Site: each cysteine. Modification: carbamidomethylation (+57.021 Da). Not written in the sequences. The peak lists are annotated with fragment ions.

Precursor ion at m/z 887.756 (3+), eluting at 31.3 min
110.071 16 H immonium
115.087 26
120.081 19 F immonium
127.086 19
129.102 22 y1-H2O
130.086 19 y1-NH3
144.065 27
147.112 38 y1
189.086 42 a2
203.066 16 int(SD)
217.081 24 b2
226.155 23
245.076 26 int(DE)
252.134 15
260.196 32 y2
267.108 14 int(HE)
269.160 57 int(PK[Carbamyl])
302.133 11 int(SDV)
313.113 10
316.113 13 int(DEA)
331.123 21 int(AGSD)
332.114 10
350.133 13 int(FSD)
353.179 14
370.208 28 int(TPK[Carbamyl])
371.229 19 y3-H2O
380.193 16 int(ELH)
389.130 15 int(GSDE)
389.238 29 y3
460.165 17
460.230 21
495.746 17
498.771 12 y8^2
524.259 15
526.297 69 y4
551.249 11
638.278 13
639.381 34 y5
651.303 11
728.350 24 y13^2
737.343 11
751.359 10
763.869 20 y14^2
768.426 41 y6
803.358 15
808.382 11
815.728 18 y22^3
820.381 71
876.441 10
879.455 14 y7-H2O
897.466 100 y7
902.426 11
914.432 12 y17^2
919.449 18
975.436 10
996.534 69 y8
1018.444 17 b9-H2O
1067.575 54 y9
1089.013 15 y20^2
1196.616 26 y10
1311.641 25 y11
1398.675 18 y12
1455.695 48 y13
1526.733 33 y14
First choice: DTPK[Carbamyl]TTFSDVAGSDEAVEELHEIK (90%)
Modified residues: carbamylation on K4
Molecular formula: C113H177N29O45
Intensity explained: 73%
Backbone bonds with an ion: 17 of 23
Neutral mass: 2660.246 Da
Order taken from the database: D1-T2, P3-K4, T5-F7, S8-V10

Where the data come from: Organism of origin: Streptomyces coelicolor. Sample conditions: strain: M145; material: mycelium cells; medium: TSB with 50 mM glucose; time: log phase, 2 days. Proteins were subjected to digestion with trypsin. Which instrument and fragmentation? Q Exactive HF-X and HCD.